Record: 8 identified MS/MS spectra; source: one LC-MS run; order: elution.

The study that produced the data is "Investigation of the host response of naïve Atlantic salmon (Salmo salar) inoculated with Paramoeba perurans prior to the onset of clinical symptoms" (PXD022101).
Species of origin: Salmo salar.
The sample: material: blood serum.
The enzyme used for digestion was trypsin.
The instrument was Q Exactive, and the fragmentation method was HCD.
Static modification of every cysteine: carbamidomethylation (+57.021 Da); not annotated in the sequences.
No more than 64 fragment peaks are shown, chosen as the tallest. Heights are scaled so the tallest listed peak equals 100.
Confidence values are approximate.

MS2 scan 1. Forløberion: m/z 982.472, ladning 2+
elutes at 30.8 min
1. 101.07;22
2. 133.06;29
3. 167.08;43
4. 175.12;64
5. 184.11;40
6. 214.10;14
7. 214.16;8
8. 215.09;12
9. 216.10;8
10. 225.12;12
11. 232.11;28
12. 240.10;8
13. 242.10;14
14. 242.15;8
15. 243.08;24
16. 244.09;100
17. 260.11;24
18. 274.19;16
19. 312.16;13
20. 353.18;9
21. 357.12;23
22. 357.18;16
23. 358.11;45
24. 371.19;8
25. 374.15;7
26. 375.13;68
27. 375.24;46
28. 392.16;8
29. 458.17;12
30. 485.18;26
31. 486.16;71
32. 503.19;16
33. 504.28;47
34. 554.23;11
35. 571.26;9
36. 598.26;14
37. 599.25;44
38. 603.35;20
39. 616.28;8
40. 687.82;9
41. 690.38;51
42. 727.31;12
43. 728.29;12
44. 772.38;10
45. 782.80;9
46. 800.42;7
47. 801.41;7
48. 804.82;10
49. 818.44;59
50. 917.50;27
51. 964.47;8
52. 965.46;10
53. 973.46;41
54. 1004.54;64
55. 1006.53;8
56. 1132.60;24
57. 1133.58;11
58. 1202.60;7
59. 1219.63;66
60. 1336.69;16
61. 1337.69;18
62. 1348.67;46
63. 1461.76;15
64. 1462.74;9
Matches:
#1 QMDQLESQSVQSVETVR - 0.99
Assignments:
a1 101.07
y1 175.12
int(QL-CO) 214.16
int(SQ) 216.10
a2 232.11
b2-H2O 242.10
int(QL) 242.15
b2-NH3 243.08
int(DQ) 244.09
b2 260.11
y2 274.19
int(QLE-H2O) 353.18
b3-H2O 357.12
int(DQL) 357.18
b3-NH3 358.11
int(QLE) 371.19
b3 375.13
y3 375.24
b4-H2O 485.18
b4-NH3 486.16
b4 503.19
y4 504.28
b5-H2O 598.26
b5-NH3 599.25
y5 603.35
b5 616.28
y6 690.38
b6-H2O 727.31
b6-NH3 728.29
y7-NH3 801.41
y7 818.44
y8 917.50
prec-H2O 2+ 973.46
y9 1004.54
y10 1132.60
y11-NH3 1202.60
y11 1219.63
y12 1348.67
y13 1461.76

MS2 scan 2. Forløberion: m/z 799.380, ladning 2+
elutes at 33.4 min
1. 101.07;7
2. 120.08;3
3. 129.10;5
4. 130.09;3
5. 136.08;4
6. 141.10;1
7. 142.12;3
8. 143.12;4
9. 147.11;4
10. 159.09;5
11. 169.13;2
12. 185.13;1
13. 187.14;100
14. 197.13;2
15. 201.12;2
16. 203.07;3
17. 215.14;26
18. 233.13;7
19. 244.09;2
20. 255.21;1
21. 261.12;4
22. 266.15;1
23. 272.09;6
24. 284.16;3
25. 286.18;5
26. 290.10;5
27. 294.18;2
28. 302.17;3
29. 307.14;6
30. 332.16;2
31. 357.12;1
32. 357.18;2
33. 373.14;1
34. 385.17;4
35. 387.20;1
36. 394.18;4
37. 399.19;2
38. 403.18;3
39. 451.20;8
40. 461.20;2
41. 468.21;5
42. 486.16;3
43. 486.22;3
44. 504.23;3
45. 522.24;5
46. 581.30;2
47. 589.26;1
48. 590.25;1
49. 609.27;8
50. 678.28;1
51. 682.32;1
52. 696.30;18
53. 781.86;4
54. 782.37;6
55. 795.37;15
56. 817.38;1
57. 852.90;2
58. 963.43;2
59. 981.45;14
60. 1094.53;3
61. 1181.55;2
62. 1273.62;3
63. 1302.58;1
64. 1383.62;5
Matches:
#1 TISDSLWVSSAGSCK - 0.99
Assignments:
y1-H2O 129.10
y1-NH3 130.09
y1 147.11
imm W 159.09
a2 187.14
b2-H2O 197.13
int(IS) 201.12
int(SD) 203.07
b2 215.14
int(SDS-H2O) 272.09
b3-H2O 284.16
int(SDS) 290.10
b3 302.17
y2 307.14
int(SLW) 387.20
y3 394.18
b4-H2O 399.19
int(ISDS) 403.18
y4 451.20
b5-H2O 486.22
b5 504.23
y5 522.24
y6 609.27
y7-H2O 678.28
y7 696.30
y8 795.37
y9-H2O 963.43
y9 981.45
y10 1094.53
y11 1181.55
b13-H2O 1273.62
y13 1383.62

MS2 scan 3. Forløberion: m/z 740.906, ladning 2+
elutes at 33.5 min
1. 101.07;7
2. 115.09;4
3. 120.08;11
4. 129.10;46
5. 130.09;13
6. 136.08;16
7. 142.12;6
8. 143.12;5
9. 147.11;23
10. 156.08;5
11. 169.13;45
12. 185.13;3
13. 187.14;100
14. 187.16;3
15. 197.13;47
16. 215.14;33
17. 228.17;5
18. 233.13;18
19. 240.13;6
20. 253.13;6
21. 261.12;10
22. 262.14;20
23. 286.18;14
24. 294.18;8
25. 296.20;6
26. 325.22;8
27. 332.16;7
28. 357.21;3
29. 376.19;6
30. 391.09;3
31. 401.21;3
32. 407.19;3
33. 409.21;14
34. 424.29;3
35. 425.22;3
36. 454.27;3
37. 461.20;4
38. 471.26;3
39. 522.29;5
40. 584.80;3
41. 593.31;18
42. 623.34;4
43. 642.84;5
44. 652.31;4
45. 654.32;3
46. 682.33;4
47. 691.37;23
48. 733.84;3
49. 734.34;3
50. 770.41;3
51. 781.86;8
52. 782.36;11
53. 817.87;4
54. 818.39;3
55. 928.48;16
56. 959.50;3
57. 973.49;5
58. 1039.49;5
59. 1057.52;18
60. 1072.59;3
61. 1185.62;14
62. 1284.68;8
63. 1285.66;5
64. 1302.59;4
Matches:
#1 VPVKEGTFTLFDK - 0.99
Assignments:
imm F 120.08
y1-H2O 129.10
y1-NH3 130.09
y1 147.11
a2 169.13
int(TL-CO) 187.14
b2 197.13
int(TL) 215.14
int(VK) 228.17
y2 262.14
b3 296.20
int(PVK) 325.22
int(VKE) 357.21
int(GTFT) 407.19
y3 409.21
b4 424.29
int(PVKE) 454.27
b9-H2O 2+ 471.26
y4 522.29
y10-NH3 2+ 584.80
y10 2+ 593.31
y5 623.34
y11 2+ 642.84
y12 2+ 691.37
y6 770.41
y8 928.48
y9-H2O 1039.49
y9 1057.52
b10 1072.59
y10 1185.62
y11 1284.68

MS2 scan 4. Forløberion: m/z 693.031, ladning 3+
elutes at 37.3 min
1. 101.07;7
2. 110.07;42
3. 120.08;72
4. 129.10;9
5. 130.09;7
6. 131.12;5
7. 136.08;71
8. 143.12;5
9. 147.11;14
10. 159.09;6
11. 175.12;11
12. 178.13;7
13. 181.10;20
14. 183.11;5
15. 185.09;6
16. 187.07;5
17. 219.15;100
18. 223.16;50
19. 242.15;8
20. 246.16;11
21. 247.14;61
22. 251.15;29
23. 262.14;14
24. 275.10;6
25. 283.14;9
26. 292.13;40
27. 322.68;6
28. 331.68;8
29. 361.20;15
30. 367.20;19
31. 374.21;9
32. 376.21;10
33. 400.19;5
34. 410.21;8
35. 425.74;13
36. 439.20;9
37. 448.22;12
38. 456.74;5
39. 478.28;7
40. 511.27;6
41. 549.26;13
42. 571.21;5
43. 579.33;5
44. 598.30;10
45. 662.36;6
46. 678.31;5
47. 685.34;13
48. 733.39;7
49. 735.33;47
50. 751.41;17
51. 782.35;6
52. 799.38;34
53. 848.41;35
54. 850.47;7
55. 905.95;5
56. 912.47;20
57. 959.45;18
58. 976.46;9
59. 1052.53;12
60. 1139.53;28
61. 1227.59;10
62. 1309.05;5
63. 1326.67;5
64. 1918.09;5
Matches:
#1 HIQVTTAVSDLLNSSHQAR - 0.99
Assignments:
imm Q 101.07
imm H 110.07
y1 175.12
a2 223.16
y2 246.16
b2 251.15
b6-H2O 2+ 331.68
b3-H2O 361.20
b7-H2O 2+ 367.20
y3 374.21
b7 2+ 376.21
y7 2+ 400.19
b8 2+ 425.74
y8-NH3 2+ 448.22
y8 2+ 456.74
b4 478.28
y4 511.27
b5 579.33
y5 598.30
b6-H2O 662.36
y6 685.34
b7-H2O 733.39
b7 751.41
y7-NH3 782.35
y7 799.38
y8 912.47
b10 1052.53
y11 1227.59
y12 1326.67
Likely also present: VFYQIGETWDK/2 at m/z 693.34, with y1 147.11, b2 247.14, y2 262.14, b3 410.21, y4 549.26, y5 678.31, y6 735.33, y7 848.41, y9 1139.53

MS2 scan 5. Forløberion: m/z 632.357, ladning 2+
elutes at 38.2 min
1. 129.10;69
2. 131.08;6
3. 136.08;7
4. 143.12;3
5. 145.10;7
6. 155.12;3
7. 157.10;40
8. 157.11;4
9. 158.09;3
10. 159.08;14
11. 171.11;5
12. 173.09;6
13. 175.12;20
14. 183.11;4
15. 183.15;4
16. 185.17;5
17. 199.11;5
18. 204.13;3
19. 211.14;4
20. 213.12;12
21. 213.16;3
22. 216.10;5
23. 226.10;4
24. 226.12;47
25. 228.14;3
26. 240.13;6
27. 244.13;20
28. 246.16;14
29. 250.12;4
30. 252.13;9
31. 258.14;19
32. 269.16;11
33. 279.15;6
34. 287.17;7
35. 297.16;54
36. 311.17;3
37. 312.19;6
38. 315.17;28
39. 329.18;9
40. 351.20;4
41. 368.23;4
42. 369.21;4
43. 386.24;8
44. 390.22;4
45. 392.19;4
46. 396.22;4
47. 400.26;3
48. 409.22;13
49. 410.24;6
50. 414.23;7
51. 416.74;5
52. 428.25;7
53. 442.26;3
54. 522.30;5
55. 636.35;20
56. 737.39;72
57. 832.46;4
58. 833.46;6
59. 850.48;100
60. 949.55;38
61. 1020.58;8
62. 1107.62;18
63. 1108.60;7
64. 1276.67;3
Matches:
#1 GVSAVLTNLYAR - 0.99
Assignments:
a2 129.10
int(SA-CO) 131.08
imm Y 136.08
int(AV-CO) 143.12
b2 157.10
y1-H2O 157.11
y1-NH3 158.09
int(SA) 159.08
int(AV) 171.11
y1 175.12
int(VL-CO) 185.17
int(VL) 213.16
int(TN) 216.10
b3-H2O 226.12
int(NL) 228.14
int(VSA-H2O) 240.13
b3 244.13
y2 246.16
int(VSA) 258.14
a4 287.17
b4-H2O 297.16
int(LTN-H2O) 311.17
b4 315.17
int(LTN) 329.18
a5 386.24
y3-NH3 392.19
b5-H2O 396.22
y3 409.22
b5 414.23
y7-H2O 2+ 416.74
int(VLTN) 428.25
int(LTNL) 442.26
y4 522.30
y5 636.35
y6 737.39
y7-H2O 832.46
y7-NH3 833.46
y7 850.48
y8 949.55
y9 1020.58
y10 1107.62

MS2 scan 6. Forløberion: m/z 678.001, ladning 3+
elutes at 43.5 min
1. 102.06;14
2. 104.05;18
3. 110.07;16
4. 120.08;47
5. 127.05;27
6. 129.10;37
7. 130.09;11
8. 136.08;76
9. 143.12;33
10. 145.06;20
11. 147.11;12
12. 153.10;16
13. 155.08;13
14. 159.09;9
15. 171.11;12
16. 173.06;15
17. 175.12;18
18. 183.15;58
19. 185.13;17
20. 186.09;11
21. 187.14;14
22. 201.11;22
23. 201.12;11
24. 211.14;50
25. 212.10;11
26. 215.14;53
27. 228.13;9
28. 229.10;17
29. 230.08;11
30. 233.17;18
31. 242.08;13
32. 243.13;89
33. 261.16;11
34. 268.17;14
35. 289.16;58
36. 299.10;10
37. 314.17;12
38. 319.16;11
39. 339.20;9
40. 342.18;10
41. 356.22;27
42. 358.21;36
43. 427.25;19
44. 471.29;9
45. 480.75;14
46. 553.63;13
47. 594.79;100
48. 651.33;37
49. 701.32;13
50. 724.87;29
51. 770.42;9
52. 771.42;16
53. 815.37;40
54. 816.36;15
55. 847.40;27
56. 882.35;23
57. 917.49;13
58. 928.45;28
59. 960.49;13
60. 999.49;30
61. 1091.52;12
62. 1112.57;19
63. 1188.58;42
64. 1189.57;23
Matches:
#1 GDSGGPLFLPMLGSGNKDNR - 0.90
Assignments:
imm M 104.05
imm F 120.08
a2 145.06
b2 173.06
y1 175.12
int(GGP) 212.10
b3-H2O 242.08
int(GPL) 268.17
y2 289.16
b4-H2O 299.10
int(LPM) 342.18
int(PLF) 358.21
int(PLFL) 471.29
y9 2+ 480.75
y11 2+ 594.79
y12 2+ 651.33
y13 2+ 724.87
y8 847.40
y9 960.49
y10 1091.52
y11 1188.58

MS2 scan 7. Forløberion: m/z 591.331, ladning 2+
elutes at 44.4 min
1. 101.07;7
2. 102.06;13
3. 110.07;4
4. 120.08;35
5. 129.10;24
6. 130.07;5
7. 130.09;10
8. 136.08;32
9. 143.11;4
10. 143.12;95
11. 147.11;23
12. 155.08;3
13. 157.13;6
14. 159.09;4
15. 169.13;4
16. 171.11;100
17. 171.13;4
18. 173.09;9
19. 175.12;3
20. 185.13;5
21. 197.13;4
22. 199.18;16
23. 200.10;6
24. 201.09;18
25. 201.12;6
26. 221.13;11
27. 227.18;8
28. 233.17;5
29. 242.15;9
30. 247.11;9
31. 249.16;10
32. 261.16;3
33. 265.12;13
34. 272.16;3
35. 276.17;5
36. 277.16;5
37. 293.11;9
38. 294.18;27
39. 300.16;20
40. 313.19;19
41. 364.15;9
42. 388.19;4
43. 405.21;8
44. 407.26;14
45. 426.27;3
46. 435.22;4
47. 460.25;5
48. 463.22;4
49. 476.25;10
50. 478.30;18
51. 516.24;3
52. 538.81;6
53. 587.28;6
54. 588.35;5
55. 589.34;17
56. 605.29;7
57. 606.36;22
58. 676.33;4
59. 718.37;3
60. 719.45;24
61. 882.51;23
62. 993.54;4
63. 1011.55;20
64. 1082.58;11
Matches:
#1 VAEYIQALFK - 0.99
Assignments:
imm Q 101.07
imm E 102.06
imm F 120.08
y1-H2O 129.10
y1-NH3 130.09
imm Y 136.08
a2 143.12
y1 147.11
int(AL-CO) 157.13
b2 171.11
int(AE-CO) 173.09
int(AL) 185.13
int(QA) 200.10
int(AE) 201.09
int(LF-CO) 233.17
int(IQ) 242.15
int(LF) 261.16
int(EY-CO) 265.12
a3 272.16
y2-H2O 276.17
y2-NH3 277.16
int(EY) 293.11
y2 294.18
b3 300.16
int(IQA) 313.19
int(AEY) 364.15
int(YIQ) 405.21
y3 407.26
int(IQAL) 426.27
a4 435.22
int(QALF) 460.25
b4 463.22
int(YIQA) 476.25
y4 478.30
y5-NH3 589.34
y5 606.36
y6 719.45
y7 882.51
y8-H2O 993.54
y8 1011.55
y9 1082.58

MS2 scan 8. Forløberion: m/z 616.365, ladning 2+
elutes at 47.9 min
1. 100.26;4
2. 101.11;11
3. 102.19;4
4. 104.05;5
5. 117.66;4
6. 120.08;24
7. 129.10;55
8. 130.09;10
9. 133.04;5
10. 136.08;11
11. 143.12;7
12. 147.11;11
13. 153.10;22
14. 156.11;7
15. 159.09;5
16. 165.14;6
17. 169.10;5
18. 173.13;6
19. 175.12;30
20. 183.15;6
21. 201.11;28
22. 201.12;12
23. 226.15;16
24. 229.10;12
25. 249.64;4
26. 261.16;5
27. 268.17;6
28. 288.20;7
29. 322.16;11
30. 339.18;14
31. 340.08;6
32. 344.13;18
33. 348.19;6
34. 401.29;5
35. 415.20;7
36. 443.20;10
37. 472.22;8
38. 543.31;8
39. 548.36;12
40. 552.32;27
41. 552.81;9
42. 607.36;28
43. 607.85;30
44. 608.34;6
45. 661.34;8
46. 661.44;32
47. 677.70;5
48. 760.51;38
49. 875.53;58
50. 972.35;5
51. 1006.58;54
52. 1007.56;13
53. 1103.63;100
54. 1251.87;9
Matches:
#1 KPMDVLFLLR - 0.99
Assignments:
a1 101.11
imm M 104.05
imm F 120.08
y1 175.12
int(PM-CO) 201.11
b2 226.15
int(PM) 229.10
int(LF) 261.16
y2 288.20
b3-H2O 339.18
int(PMD) 344.13
y3 401.29
int(PMDV) 443.20
b4 472.22
y9-H2O 2+ 543.31
y4 548.36
y9 2+ 552.32
prec-H2O 2+ 607.36
prec-NH3 2+ 607.85
y5 661.44
y6 760.51
y7 875.53
y8 1006.58
y9 1103.63